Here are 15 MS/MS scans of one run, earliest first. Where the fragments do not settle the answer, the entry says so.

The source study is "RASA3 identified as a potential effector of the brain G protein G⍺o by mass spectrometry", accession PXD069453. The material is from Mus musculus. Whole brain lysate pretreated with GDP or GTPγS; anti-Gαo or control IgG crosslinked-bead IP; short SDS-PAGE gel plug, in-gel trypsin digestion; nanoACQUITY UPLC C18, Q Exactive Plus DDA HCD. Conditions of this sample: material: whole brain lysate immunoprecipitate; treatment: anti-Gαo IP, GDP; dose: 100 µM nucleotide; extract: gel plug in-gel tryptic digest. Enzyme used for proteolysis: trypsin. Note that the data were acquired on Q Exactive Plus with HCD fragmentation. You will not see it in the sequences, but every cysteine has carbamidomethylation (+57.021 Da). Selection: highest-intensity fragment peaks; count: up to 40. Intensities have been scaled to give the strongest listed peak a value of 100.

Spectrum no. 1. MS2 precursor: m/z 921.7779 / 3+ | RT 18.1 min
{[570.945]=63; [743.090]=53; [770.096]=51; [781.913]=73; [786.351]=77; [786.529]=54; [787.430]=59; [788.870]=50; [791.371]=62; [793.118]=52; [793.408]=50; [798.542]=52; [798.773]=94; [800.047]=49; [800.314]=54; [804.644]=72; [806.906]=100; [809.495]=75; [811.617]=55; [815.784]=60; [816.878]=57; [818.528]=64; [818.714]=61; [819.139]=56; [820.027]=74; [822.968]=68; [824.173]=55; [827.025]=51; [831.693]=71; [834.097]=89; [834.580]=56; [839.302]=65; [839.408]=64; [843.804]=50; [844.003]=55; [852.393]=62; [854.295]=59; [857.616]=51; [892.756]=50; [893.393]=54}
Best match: unidentified
Neutral mass: 2762.312 Da

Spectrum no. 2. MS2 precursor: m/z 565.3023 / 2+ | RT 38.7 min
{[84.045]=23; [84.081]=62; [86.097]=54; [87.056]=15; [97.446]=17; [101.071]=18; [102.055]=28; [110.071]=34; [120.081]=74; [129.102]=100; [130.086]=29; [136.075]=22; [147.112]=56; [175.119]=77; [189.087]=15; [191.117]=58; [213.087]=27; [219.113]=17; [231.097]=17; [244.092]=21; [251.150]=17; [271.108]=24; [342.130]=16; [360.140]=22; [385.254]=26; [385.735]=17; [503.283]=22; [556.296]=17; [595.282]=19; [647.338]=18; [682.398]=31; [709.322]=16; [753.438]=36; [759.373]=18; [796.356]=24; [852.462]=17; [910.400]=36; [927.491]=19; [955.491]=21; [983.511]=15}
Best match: (ac)-STEASARPLR (more likely than not, 65%)
Neutral mass: 1128.590 Da
Identified fragments:
175.119: y1
86.097: imm. L/I
753.438: y7-NH3
682.398: y6-NH3
102.055: a1
213.087: b2-H2O
385.254: y3
84.045: imm. E-H2O
360.140: b3
955.491: b9
927.491: a9
556.296: p-H2O++
385.735: y7++
231.097: b2
342.130: b3-H2O

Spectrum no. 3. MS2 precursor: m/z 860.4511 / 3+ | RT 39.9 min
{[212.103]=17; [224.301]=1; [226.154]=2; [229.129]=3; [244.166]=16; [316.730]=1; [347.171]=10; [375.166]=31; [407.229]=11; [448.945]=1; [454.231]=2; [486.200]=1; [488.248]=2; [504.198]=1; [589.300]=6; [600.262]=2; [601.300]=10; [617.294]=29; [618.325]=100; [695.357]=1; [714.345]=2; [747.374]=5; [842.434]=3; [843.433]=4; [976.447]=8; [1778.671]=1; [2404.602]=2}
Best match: unidentified
Neutral mass: 2578.331 Da

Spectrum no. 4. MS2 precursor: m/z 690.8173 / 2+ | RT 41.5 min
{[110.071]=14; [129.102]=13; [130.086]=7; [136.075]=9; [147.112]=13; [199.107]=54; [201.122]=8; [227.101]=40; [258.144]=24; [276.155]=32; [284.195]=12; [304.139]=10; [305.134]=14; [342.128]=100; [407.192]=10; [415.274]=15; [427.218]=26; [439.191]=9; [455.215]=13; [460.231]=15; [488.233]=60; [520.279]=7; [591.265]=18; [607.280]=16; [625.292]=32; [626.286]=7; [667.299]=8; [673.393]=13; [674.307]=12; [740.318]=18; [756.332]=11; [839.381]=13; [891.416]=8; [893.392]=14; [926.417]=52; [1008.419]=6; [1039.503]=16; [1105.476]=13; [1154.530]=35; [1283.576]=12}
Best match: TSVDGFQGESPEK (more likely than not, 65%)
Neutral mass: 1379.620 Da
Identified fragments:
276.155: y2
258.144: y2-H2O
607.280: b6
460.231: y4
1105.476: b11
129.102: y1-H2O
147.112: y1
130.086: y1-NH3
1008.419: b10

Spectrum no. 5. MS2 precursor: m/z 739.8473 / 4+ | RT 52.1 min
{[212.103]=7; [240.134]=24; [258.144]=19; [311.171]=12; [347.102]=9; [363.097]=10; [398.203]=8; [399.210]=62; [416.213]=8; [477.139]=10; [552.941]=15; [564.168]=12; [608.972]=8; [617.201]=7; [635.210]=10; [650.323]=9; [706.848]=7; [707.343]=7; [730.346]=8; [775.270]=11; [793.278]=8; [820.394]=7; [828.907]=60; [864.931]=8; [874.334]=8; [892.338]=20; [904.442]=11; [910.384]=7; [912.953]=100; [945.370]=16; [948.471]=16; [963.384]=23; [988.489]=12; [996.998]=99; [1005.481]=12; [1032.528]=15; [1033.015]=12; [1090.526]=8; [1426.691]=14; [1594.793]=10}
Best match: unknown
Neutral mass: 2955.360 Da

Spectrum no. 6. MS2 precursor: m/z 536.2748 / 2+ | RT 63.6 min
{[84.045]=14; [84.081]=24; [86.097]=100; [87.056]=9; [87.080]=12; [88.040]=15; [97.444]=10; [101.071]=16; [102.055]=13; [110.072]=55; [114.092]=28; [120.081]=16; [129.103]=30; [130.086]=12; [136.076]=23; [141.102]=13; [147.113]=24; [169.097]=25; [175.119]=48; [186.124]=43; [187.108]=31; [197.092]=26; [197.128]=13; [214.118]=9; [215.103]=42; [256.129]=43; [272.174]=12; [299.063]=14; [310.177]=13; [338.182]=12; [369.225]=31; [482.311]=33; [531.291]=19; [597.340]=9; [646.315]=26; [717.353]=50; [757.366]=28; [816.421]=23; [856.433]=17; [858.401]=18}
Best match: unidentified
Neutral mass: 1070.535 Da

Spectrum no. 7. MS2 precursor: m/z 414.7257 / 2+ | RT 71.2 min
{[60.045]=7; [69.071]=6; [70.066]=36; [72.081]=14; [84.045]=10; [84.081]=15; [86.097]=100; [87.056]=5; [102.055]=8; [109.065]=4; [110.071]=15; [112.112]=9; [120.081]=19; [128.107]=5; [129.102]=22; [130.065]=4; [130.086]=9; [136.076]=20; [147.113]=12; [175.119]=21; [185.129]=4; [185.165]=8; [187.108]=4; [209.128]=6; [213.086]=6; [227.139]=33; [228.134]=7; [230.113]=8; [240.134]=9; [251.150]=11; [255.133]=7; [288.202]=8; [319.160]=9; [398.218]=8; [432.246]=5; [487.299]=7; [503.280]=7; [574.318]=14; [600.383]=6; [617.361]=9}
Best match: not identified
Neutral mass: 827.437 Da

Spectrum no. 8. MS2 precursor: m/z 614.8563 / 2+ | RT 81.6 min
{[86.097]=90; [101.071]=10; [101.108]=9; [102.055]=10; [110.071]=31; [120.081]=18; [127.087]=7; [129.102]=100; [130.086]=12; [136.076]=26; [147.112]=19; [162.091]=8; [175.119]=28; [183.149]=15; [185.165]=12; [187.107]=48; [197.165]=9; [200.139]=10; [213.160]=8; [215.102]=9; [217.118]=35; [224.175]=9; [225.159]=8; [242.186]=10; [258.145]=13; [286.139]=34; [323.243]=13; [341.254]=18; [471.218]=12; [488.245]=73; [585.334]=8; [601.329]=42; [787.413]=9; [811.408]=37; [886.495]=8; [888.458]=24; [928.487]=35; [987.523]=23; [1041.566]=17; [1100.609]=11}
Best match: KLVALYHQEK (highly likely, 85%)
PTMs: none; Precursor error: +0.4 ppm; Protein: Superkiller complex protein 3 (Skic3, F8VPK0); Neutral mass: 1227.698 Da
Identified fragments:
129.102: y1-H2O
86.097: imm. L/I
110.071: imm. H
136.076: imm. Y
888.458: y7
987.523: y8
147.112: y1
341.254: b3
258.145: y2-H2O
323.243: b3-H2O
130.086: y1-NH3
1100.609: y9
101.071: imm. Q
102.055: imm. E
242.186: b2
224.175: b2-H2O
101.108: a1
225.159: b2-NH3

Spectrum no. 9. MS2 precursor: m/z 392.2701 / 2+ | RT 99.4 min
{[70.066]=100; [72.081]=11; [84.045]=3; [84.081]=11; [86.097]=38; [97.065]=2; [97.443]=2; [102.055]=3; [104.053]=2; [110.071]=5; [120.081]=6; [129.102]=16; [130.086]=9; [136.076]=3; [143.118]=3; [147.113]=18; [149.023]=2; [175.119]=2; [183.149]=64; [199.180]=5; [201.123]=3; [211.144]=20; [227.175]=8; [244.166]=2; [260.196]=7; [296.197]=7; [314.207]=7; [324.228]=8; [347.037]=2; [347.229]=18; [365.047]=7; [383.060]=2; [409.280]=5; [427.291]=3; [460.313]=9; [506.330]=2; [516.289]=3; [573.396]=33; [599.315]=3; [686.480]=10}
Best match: LPLLSLK (about even, 50%); PLILTVK (less likely, 30%)
The evidence is split between these peptides.
Neutral mass: 782.526 Da
Identified fragments for the leading candidate:
70.066: imm. P
183.149: a2
86.097: imm. L/I
573.396: y5
211.144: b2
147.113: y1
347.229: y3
129.102: y1-H2O
84.081: imm. K-NH3
460.313: y4
130.086: y1-NH3
227.175: LL internal
324.228: b3
296.197: LLS-H2O internal
314.207: LLS internal
260.196: y2
199.180: LL-CO internal
201.123: LS internal
427.291: LLSL internal
506.330: b5-H2O

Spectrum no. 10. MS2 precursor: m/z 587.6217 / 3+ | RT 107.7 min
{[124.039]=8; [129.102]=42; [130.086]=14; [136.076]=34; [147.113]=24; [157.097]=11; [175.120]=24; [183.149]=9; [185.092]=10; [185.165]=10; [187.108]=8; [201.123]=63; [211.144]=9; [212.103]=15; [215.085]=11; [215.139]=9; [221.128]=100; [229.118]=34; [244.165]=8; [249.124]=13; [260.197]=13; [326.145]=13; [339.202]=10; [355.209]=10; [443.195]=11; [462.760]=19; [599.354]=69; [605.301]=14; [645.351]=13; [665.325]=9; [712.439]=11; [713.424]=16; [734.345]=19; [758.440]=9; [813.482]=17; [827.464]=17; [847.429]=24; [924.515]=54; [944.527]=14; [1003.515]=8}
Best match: unassigned
Neutral mass: 1759.843 Da

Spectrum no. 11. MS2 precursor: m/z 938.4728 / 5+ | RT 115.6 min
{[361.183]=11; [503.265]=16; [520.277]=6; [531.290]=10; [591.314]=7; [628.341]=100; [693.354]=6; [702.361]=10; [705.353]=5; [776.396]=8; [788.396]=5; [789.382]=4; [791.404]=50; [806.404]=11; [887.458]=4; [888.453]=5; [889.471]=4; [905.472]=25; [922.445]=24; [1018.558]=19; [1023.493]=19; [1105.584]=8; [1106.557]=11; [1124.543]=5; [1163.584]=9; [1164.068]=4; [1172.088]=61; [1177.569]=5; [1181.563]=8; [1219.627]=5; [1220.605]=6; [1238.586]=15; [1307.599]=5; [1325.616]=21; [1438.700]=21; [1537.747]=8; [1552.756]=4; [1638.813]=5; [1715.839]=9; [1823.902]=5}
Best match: no peptide assigned
Neutral mass: 4687.328 Da

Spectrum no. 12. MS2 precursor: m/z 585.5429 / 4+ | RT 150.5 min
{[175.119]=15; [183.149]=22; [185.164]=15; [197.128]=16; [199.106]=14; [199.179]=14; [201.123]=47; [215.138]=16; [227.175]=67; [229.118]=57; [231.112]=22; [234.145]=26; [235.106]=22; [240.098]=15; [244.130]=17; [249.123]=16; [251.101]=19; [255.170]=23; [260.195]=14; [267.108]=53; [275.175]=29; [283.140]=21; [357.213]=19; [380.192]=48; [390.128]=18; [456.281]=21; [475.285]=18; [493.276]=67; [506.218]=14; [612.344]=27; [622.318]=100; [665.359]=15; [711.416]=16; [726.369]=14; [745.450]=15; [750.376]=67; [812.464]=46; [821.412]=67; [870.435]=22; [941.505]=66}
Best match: unknown
Neutral mass: 2338.142 Da

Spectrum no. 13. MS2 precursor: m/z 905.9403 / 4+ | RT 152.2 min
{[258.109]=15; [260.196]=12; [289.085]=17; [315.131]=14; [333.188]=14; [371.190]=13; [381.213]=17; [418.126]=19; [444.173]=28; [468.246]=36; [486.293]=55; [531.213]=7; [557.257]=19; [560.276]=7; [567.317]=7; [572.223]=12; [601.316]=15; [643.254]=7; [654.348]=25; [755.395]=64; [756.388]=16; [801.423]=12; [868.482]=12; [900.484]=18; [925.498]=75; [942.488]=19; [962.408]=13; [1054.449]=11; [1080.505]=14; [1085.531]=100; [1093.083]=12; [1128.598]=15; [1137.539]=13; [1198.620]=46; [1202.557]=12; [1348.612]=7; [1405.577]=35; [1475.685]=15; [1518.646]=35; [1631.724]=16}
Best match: not identified
Neutral mass: 3619.732 Da
Some peaks fit a peptide that may have been co-isolated: ADQELMTYSHDNIICGITSVSFSK/3 at m/z 906.09, with b3 315.131, y3 381.213, b4 444.173, y4 468.246, b5 557.257, y5 567.317, y6 654.348, y7 755.395, y8 868.482, y9 925.498, y10 1085.531, y11 1198.620, b12 1405.577, b13 1518.646

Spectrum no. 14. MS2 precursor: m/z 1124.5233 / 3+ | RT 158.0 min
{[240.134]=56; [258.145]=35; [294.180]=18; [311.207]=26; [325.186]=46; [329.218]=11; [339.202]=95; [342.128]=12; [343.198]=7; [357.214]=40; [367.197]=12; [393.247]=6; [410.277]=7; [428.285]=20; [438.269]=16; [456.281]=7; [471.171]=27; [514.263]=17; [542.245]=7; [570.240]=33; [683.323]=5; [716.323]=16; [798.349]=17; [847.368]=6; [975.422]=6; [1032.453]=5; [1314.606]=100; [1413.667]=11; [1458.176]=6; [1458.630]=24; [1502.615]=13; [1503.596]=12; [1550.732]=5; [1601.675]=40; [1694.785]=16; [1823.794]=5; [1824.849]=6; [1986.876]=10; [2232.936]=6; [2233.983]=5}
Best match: no reliable match
Neutral mass: 3370.548 Da

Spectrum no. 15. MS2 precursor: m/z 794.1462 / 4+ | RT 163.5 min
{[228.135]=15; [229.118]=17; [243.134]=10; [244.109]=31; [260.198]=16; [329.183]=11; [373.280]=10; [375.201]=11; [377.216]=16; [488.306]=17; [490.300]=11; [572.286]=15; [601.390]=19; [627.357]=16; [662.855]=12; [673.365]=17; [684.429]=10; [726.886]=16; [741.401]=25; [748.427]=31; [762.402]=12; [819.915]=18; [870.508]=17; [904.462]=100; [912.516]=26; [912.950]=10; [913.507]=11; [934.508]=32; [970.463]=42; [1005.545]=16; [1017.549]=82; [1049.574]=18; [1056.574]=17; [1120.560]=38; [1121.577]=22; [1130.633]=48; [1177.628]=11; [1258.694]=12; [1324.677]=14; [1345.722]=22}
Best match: no reliable match
Neutral mass: 3172.556 Da